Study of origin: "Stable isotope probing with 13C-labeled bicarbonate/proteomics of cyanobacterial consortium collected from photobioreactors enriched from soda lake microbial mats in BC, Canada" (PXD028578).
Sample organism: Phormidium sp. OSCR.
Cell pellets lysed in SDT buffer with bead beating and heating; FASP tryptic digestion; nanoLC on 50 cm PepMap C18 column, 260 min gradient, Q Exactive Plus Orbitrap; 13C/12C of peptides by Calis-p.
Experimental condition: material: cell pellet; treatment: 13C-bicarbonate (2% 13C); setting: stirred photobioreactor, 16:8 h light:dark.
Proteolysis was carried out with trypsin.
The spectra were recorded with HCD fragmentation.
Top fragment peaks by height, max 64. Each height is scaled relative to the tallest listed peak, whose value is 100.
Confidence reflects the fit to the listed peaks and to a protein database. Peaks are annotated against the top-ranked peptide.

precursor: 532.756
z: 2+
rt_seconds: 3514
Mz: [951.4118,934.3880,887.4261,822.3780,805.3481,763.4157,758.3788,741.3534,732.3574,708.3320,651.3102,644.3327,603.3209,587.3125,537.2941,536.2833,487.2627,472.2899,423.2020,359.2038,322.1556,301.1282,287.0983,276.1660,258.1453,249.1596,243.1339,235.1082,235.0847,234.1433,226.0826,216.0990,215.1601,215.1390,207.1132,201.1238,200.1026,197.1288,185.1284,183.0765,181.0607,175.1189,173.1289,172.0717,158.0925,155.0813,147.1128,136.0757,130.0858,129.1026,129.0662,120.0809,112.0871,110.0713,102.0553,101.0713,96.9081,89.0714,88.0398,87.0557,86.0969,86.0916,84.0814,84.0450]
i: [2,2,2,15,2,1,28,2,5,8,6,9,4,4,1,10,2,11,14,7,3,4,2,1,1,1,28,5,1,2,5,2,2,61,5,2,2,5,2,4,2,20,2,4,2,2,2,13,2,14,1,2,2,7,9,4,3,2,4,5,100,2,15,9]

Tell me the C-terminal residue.
R = arginine.

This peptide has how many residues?
9 residues in total.

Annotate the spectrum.
- 175.1189: y1
- 322.1556: y2
- 423.2020: y3
- 536.2833: y4
- 651.3102: y5
- 708.3320: y6
- 822.3780: y7
- 951.4118: y8
- 243.1339: b2
- 158.0925: y1-NH3
- 359.2038: y3-CH4SO
- 472.2899: y4-CH4SO
- 587.3125: y5-CH4SO
- 644.3327: y6-CH4SO
- 758.3788: y7-CH4SO
- 805.3481: y7-NH3
- 887.4261: y8-CH4SO
- 934.3880: y8-NH3
- 215.1390: a2
- 172.0717: int(NG)
- 287.0983: int(NGD)
- 84.0450: Imm-E-H2O
- 86.0969: Imm-L/I
- 87.0557: Imm-N
- 88.0398: Imm-D
- 102.0553: Imm-E
- 112.0871: Imm-R-NH3

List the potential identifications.
LENGDITM[+15.9949]R
Confidence: 99%

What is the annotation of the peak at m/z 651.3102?
The peak at m/z 651.3102 belongs to y5, i.e. the last 5 residues (DITMR), charge 1+.

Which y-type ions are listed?
y1, y2, y3, y4, y5, y6, y7 and y8.

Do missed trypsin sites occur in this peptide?
Missed sites: 0.

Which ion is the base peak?
m/z 86.0969 is identified as Imm-L/I, representing the immonium ion of leucine or isoleucine.